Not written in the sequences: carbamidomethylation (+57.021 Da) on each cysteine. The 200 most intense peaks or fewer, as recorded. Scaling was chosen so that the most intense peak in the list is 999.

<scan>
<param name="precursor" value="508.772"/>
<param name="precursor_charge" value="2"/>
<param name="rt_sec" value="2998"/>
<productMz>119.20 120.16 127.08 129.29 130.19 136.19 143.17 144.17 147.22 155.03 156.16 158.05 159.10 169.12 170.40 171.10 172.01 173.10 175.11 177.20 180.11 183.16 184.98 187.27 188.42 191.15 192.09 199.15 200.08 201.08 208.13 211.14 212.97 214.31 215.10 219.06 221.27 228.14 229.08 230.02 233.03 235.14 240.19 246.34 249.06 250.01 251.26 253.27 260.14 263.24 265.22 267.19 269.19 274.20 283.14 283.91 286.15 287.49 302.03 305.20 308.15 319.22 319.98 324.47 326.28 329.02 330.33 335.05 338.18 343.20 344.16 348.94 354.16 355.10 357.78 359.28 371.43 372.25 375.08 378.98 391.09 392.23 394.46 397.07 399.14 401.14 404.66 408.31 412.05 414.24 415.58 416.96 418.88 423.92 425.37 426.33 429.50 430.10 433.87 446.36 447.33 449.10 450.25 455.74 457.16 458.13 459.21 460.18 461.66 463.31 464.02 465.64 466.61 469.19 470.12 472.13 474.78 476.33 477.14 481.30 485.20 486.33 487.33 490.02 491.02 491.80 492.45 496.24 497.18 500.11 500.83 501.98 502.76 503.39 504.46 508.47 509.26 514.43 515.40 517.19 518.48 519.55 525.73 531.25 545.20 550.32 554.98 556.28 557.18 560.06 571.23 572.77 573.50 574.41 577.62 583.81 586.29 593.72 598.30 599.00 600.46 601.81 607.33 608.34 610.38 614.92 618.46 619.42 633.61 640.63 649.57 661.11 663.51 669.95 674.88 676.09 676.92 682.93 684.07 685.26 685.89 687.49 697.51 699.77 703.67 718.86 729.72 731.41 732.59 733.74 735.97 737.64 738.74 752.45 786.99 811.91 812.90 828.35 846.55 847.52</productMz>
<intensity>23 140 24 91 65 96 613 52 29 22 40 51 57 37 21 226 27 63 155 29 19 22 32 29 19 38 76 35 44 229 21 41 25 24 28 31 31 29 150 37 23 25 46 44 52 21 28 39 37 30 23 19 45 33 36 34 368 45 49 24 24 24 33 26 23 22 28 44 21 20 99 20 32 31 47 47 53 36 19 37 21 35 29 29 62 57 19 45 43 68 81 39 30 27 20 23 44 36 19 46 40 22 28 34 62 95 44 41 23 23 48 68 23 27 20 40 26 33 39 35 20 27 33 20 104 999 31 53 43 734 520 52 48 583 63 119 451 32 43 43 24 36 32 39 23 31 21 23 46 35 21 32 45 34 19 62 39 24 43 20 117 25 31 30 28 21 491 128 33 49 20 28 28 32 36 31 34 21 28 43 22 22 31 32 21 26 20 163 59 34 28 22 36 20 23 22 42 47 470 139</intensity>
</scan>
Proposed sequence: GIDLDGSLAR
Match confidence: 99%
Modifications: none | Molecular formula: C42H73N13O16 | Monoisotopic mass: 1015.5298 Da | Bonds covered: 6 of 9 | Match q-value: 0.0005 | Precursor neutral mass: 1015.529 Da | Residues whose order the peaks leave open: G1-I2, G6-S7, L8-A9
Labelled peaks:
500.11  precursor-H2O 2+
143.17  a_2
503.39  y_5
618.46  y_6
846.55  y_8
286.15  b_3
171.10  b_2
731.41  y_7
175.11  y_1
229.08  y_2-NH3
847.52  y_8 iso1
619.42  y_6 iso1
504.46  y_5 iso1
732.59  y_7 iso1
359.28  y_3

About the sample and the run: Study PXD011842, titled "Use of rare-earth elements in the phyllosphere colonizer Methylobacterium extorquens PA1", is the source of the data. organism=Methylorubrum extorquens PA1. Experimental condition: strain: PA1; material: bacterial cells; setting: in planta (Arabidopsis thaliana phyllosphere). Protein cleavage by trypsin. Acquisition details: instrument Orbitrap Fusion, fragmentation HCD. MS2 resolution: low (0.5 m/z tolerance).